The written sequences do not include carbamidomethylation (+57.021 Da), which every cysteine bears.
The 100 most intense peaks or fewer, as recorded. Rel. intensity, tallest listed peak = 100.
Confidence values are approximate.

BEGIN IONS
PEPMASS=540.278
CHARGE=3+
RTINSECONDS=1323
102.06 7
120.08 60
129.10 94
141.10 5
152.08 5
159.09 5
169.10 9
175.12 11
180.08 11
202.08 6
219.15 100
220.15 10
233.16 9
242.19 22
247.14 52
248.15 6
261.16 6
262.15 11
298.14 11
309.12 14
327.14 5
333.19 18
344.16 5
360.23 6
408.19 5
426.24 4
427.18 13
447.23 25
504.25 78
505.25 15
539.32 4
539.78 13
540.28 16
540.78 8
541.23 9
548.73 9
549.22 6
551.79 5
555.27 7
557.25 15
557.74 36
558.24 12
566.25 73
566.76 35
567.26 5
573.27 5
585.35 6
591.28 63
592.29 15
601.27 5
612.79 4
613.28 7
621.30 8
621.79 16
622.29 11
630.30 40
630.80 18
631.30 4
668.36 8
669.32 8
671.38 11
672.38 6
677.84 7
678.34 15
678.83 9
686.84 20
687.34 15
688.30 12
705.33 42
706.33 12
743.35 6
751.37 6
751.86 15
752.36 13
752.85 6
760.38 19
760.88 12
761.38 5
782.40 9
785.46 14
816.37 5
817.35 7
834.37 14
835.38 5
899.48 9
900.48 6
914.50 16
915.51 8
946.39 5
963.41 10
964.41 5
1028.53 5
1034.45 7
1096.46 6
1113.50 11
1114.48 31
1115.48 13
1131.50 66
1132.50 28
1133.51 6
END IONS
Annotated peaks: y1 +R = 175.12 | y2 +S = 262.15 | y3 +A = 333.19 | y4 +N = 447.23 | y5 +G = 504.25 | y6 +S = 591.28 | y7 +N = 705.33 | y8 +E = 834.37 | y9 +E = 963.41 | y10 +A = 1034.45 | y11 +P = 1131.50 | y11++ = 566.25 | y12++ +K = 630.30 | y13++ +L = 686.84 | y14++ +F = 760.38 | b2 +VF = 247.14 | b3 +L = 360.23 | b7 = 785.46 | b8 +E = 914.50 | b9 +N = 1028.53 | y6-H2O = 573.27 | y7-NH3 = 688.30 | y7-H2O++ = 344.16 | y8-NH3 = 817.35 | y9-NH3 = 946.39 | y11-H2O = 1113.50 | y11-NH3 = 1114.48 | y11-H2O++ = 557.25 | y11-NH3++ = 557.74 | y12-H2O++ = 621.30 | y12-NH3++ = 621.79 | y13-H2O++ = 677.84 | y13-NH3++ = 678.34 | y14-H2O++ = 751.37 | y14-NH3++ = 751.86 | a2 = 219.15 | precursor+++ = 540.28 | int. PA-CO = 141.10 | int. PA = 169.10 | int. NS = 202.08 | int. FL-CO = 233.16 | int. LK = 242.19 | int. FL = 261.16 | int. PAE = 298.14 | int. KPAE = 426.24 | int. PAEE = 427.18 | int. PAEEN = 541.23 | immonium E = 102.06 | immonium F = 120.08 | a2 isotope = 220.15 | b2 isotope = 248.15 | y5 isotope = 505.25 | y11++ isotope = 566.76 | y11++ 2nd isotope = 567.26 | y6 isotope = 592.29 | y12-NH3++ isotope = 622.29 | y12++ isotope = 630.80 | y12++ 2nd isotope = 631.30 | y13-NH3++ isotope = 678.83 | y13++ isotope = 687.34 | y7 isotope = 706.33 | y14++ isotope = 760.88 | y14++ 2nd isotope = 761.38 | y8 isotope = 835.38 | b8 isotope = 915.51 | y9 isotope = 964.41 | y11-NH3 isotope = 1115.48 | y11 isotope = 1132.50 | y11 2nd isotope = 1133.51
Top candidate: VFLKPAEENSGNASR, probability 0.99
Formula: C69H111N21O24
Intensity explained: 80%
Neutral mass: 1617.812 Da
Order taken from the database: none

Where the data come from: Recorded for this sample: run type: standard. The experiment used HCD for fragmentation. Source: synthetic peptides.